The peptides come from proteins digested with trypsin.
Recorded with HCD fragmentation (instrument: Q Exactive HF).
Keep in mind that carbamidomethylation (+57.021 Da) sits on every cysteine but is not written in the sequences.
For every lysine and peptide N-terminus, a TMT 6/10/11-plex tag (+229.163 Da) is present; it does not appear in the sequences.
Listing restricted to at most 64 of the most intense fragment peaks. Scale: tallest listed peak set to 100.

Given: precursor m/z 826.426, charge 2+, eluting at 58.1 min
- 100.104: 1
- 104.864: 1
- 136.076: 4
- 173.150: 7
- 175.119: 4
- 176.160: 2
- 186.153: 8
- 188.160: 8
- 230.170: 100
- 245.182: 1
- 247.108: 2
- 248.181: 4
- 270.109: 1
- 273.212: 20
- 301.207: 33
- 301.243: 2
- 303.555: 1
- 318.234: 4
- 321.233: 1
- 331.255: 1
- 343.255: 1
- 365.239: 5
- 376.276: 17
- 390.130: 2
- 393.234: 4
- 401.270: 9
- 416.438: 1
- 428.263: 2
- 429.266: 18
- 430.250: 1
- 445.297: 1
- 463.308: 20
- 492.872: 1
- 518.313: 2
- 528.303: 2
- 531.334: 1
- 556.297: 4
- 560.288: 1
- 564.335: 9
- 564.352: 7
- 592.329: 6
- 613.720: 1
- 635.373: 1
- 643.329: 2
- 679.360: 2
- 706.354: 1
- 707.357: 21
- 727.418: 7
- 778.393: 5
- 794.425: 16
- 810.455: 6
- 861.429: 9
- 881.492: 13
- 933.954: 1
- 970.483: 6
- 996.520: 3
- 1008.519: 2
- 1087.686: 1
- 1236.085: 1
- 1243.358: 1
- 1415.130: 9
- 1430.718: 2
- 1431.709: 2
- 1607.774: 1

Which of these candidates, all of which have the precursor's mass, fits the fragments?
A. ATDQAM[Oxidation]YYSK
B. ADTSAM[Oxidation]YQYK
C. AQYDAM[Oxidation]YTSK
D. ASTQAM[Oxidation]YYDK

C
Tally of matched b and y ions: 3 for A, 2 for B, 9 for C and 2 for D.

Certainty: 0.99
Annotated peaks: 136.076 imm. Y, 230.170 cleaved tag, 273.212 a1, 301.207 b1, 376.276 y1, 401.270 a2, 429.266 b2, 445.297 y2-H2O, 463.308 y2, 564.335 a3, 564.352 y3, 592.329 b3, 679.360 a4, 707.357 b4, 727.418 y4, 778.393 b5, 794.425 parent-CH4SO++, 810.455 y5-CH4SO, 861.429 b6-CH4SO, 881.492 y6-CH4SO, 996.520 y7-CH4SO